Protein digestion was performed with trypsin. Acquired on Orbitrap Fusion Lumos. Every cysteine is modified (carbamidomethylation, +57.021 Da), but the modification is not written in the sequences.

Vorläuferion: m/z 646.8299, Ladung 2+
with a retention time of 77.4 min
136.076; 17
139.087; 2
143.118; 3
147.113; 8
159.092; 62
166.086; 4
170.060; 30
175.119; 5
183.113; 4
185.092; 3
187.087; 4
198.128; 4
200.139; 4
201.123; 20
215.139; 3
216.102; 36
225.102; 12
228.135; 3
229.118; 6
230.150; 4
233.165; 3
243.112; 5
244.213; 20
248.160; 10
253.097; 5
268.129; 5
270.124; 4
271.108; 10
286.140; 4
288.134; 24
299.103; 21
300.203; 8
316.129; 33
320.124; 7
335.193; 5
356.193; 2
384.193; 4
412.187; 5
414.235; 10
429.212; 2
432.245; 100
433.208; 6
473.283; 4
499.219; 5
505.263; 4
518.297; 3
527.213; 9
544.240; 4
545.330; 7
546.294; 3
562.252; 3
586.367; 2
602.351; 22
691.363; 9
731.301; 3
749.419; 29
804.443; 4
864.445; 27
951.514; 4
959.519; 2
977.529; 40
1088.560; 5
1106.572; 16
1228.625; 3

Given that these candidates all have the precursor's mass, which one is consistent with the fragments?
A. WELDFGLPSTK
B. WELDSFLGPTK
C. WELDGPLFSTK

WELDFGLPSTK, choice A.

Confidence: near certain
Peak assignments: 432.245 is y4, 159.092 is imm. W, 977.529 is y9, 316.129 is b2, 749.419 is y7, 864.445 is y8, 288.134 is a2, 602.351 is y6, 201.123 is int. LD-CO, 1106.572 is y10, 248.160 is y2, 414.235 is y4-H2O, 147.113 is y1, 545.330 is y5, 320.124 is int. DFG, 229.118 is int. LD, 433.208 is int. LDFG, 335.193 is y3, 1088.560 is y10-H2O, 268.129 is int. PST-H2O, 544.240 is b4, 230.150 is y2-H2O, 286.140 is int. PST, 185.092 is int. PS, 959.519 is y9-H2O, 429.212 is b3